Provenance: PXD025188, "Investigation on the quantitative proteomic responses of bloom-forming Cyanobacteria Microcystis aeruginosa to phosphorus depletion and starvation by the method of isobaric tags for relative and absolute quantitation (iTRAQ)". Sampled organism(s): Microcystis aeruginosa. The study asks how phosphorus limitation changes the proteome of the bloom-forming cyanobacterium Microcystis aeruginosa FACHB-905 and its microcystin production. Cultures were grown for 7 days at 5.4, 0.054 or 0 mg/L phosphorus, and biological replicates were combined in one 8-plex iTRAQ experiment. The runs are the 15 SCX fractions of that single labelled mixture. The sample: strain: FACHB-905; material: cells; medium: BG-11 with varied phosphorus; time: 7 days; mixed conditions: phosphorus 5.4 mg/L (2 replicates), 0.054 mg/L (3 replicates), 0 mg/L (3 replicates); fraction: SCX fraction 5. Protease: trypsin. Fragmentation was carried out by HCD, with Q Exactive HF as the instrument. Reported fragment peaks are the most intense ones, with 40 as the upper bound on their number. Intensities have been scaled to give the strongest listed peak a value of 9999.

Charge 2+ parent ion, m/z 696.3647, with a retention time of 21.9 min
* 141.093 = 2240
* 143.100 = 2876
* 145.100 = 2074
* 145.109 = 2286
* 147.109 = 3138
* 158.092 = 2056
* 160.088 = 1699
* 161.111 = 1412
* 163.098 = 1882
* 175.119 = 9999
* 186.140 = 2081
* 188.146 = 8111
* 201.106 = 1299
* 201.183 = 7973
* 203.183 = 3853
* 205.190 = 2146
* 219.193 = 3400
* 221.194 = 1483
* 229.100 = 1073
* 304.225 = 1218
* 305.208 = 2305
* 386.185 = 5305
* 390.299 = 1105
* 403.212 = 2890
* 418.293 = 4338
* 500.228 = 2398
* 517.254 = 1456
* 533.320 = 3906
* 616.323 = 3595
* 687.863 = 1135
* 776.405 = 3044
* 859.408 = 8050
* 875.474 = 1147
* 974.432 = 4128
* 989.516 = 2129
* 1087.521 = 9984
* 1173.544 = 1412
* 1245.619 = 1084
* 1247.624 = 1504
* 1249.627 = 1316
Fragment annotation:
175.119 → y1 +R
403.212 → y3 +PM
517.254 → y4 +N
616.323 → y5 +V
859.408 → y7 +NE
974.432 → y8 +D
418.293 → b1 +(itraq8)-L
533.320 → b2 +D
776.405 → b4 +NE
875.474 → b5 +V
989.516 → b6 +N
158.092 → y1-NH3
386.185 → y3-NH3
500.228 → y4-NH3
390.299 → a1
201.106 → internal PM-CO
229.100 → internal PM
Top candidate: (itraq8)-LDNEVNPMR [very strong, 99%]
Modifications: an iTRAQ 8-plex tag on the N-terminus | Elemental formula: C51[13C]7H98N17[15N]O19S | Calculated mass: 1390.7182 Da | Mass error: -2.4 ppm | Explained intensity: 47% | Backbone bonds with an ion: 6 of 8 | From protein: Glutamine synthetase (glnA, B0JXC2) | Species: Microcystis aeruginosa | Order not fixed by the main ion series: N3-E4, P7-M8